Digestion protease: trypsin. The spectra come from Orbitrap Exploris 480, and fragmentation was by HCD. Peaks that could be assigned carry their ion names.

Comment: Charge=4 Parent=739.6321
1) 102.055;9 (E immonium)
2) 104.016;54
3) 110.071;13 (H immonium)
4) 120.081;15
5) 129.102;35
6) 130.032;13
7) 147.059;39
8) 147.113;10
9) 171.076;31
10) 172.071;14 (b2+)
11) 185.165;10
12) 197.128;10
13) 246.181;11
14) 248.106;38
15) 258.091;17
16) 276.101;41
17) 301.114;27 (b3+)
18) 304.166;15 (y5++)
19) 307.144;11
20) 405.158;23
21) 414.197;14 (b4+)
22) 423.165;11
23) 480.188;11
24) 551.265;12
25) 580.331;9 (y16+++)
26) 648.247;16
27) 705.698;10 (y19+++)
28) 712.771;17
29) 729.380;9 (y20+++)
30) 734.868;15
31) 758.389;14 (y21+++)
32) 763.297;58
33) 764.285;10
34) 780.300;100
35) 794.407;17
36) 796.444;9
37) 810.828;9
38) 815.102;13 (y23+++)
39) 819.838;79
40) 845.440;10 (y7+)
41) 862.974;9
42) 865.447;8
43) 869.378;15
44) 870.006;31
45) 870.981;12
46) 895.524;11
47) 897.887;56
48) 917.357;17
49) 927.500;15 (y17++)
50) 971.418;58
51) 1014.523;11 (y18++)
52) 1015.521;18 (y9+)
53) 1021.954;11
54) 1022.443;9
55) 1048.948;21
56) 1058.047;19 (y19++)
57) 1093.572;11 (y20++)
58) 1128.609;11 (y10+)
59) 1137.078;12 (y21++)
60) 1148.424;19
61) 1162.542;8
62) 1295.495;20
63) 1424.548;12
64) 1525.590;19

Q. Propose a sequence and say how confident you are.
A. GNELVGLSASC[Propionamide]DPSAQKVLAVTHTMISR
Estimated probability: 90%

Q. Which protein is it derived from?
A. Trypsin-like protein serine protease typically periplasmic contain C-terminal PDZ domain-like protein (Amuc_0670, B2UPX2), residues 220 to 247.